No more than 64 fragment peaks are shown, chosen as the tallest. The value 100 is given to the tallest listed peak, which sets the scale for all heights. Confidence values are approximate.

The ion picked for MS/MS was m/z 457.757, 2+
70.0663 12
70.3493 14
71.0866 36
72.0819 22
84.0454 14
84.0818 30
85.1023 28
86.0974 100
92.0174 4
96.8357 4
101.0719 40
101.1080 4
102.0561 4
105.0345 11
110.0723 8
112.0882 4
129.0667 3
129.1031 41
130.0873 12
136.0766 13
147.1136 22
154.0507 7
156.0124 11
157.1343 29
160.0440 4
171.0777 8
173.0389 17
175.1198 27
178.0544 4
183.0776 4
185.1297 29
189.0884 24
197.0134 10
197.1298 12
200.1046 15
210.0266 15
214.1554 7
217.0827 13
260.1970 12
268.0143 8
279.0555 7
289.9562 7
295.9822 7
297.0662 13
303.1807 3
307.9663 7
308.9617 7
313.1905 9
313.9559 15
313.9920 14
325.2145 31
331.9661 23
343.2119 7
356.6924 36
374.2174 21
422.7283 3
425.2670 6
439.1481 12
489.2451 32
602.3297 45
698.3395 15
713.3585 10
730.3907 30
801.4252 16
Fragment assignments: immonium Q-NH3 84.05 | immonium L/I 86.10 | immonium Q 101.07 | immonium R-NH3 112.09 | a2 157.13 | y1 175.12 | b2 185.13 | y2 303.18 | b3 313.19 | y6-H2O(2+) 356.69 | y3 374.22 | y4 489.25 | y5 602.33 | y6-NH3 713.36 | y6 730.39 | y7 801.43
Rank 1: LAQLDAQR
Match confidence: high, 99%
Modifications: none | Elemental formula: C38H67N13O13 | Theoretical neutral mass: 913.4981 Da | Matched intensity: 42% | Cleavages seen: 7 of 7 | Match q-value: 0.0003 | Neutral mass: 913.499 Da | Order not fixed by the main ion series: none

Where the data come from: Protease for the digest: trypsin. The mass spectrometer used for acquisition was Q Exactive.